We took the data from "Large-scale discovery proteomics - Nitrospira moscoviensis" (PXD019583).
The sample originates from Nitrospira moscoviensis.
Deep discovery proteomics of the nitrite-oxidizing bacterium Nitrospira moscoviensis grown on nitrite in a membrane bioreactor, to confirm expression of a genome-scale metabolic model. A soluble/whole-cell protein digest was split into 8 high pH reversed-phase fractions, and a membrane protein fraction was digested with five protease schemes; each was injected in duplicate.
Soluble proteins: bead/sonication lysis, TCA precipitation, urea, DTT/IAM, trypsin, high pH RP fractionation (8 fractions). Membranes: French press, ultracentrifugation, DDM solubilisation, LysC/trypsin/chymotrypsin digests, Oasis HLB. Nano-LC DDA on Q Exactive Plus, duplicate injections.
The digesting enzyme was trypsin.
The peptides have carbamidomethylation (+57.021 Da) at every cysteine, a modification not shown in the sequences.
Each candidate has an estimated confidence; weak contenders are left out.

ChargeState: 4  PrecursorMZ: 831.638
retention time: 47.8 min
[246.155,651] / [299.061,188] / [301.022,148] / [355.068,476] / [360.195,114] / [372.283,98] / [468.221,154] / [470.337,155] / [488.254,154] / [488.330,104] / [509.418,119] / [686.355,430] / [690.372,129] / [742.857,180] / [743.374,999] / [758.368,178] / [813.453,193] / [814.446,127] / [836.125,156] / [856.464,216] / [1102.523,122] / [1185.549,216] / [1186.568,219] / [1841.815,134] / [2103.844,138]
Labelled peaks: 743.374 = y8, 246.155 = y2, 686.355 = y7, 1185.549 = b13, 856.464 = y9, 758.368 = b8, 488.254 = y5, 360.195 = y4
First choice: AIRSEGGSPGDTGPTCTPVPAAGGNCLGPTQGGAR
Est. probability: 0.60
Next best: none of these [0.40]